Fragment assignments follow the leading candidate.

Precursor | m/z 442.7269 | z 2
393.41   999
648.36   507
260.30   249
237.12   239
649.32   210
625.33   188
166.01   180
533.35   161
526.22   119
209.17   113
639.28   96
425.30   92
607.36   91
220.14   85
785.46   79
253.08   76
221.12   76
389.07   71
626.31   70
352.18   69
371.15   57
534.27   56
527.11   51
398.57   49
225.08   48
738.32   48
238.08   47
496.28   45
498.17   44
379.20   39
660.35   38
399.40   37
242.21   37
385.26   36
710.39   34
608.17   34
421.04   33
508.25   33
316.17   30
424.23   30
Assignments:
mz,ion
209.17,a2
220.14,b2-NH3
237.12,b2
242.21,y2-H2O
260.30,y2
352.18,b3
393.41,y7^2
496.28,b5
533.35,y5
534.27,y5 M+1
607.36,b6-H2O
608.17,b6-H2O M+1
625.33,b6
626.31,b6 M+1
648.36,y6
649.32,y6 M+1
710.39,a7
738.32,b7
785.46,y7
Candidate: VHDGSEIK
ID confidence: 99%
Modified residues: none | Theoretical neutral mass: 883.4399 Da | Mass error: -0.8 ppm | Share of listed intensity explained: 72% | Backbone bonds with an ion: 6 of 7 | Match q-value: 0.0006 | Measured neutral mass: 883.439 Da | Order taken from the database: G4-S5

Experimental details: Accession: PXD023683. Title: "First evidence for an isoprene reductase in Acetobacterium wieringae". Peptides were generated by digestion with trypsin. The measurements used Orbitrap Fusion Lumos as the mass spectrometer and HCD for fragmentation. Fragments were measured at unit resolution, so match them within 0.5 m/z.